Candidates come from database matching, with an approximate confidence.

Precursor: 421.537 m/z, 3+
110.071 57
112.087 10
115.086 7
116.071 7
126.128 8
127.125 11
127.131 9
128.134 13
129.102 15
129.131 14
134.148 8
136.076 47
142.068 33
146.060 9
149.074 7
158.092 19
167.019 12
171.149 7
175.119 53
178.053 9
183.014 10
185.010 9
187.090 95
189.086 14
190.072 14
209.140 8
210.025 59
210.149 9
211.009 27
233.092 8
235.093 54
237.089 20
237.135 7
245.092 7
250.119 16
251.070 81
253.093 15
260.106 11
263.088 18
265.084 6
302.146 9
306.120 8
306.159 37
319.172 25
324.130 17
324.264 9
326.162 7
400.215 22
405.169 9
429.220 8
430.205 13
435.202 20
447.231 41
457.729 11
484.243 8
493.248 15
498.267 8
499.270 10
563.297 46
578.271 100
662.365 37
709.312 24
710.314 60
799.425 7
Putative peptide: NYADHVKEMR - firm, 99%
Molecular formula: C53H83N17O17S
Calculated monoisotopic mass: 1261.5874 Da
Intensity explained: 31%
Bonds covered: 8 of 9
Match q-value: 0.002
Observed mass: 1261.589 Da
Stretches of unproven order: N1-Y2
Ion assignments:
175.119	y(1)
306.159	y(2)
435.202	y(3)
563.297	y(4)
662.365	y(5)
799.425	y(6)
400.215	y(6)++
457.729	y(7)++
493.248	y(8)++
158.092	y(1)-NH3
484.243	y(8)-H2O++
260.106	b(2)-H2O
250.119	a(2)
324.130	internal ADH
110.071	imm(H)
112.087	imm(R-NH3)
136.076	imm(Y)

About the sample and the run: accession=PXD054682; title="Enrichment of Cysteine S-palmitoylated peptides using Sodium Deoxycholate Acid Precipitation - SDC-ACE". The study's record names Acyrthosiphon pisum and Mus musculus. Sample details: material: tissue membrane protein fraction (pooled TMT mix of six tissues); tmt channels: kidney, heart, brain, liver, brown adipose tissue, white adipose tissue (2 replicates each), tissue mixture; extract: SDC-ACE enriched de-palmitoylated peptides; method: TMTpro labelling, high pH RP fractionation, Orbitrap Exploris 480, HCD; fraction: high pH fraction 01. Enzyme: trypsin. Fragmentation method: HCD.